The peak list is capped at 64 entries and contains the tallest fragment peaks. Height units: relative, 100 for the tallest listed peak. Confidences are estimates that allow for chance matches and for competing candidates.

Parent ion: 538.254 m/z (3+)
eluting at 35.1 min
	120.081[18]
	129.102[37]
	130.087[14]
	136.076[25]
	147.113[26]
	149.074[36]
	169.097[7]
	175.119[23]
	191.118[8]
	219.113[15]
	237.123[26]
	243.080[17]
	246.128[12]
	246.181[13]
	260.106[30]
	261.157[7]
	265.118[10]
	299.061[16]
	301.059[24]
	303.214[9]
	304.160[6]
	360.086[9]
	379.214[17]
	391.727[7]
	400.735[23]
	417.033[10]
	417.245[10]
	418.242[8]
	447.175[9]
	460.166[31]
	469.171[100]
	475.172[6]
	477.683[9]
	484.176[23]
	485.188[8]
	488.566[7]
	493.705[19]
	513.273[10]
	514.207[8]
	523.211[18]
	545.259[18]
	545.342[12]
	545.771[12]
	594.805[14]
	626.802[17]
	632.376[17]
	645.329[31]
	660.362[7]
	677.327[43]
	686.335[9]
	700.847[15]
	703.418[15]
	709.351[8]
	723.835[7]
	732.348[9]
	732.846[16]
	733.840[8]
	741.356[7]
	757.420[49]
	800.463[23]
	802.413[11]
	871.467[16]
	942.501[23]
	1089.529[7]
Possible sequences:
1) MQTYM(ox)ANPDKIER: almost certain
Modified residues: oxidation on M5
Chemical formula: C67H109N19O23S2
Theoretical neutral mass: 1611.7385 Da
Bond coverage: 12 of 12
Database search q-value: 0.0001
Precursor neutral mass: 1611.740 Da
Residues the ladder does not order: none
Annotated peaks: 136.076 immonium Y, 175.119 y1, 243.080 b2-NH3, 260.106 b2, 304.160 y2, 379.214 y6(2+), 417.245 y3, 545.342 y4, 594.805 y10-CH4SO(2+), 626.802 y10(2+), 645.329 y11-CH4SO(2+), 660.362 y5, 677.327 y11(2+), 732.348 y12-H2O(2+), 732.846 y12-NH3(2+), 741.356 y12(2+), 757.420 y6, 871.467 y7, 942.501 y8, 1089.529 y9

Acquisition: The digesting enzyme was trypsin.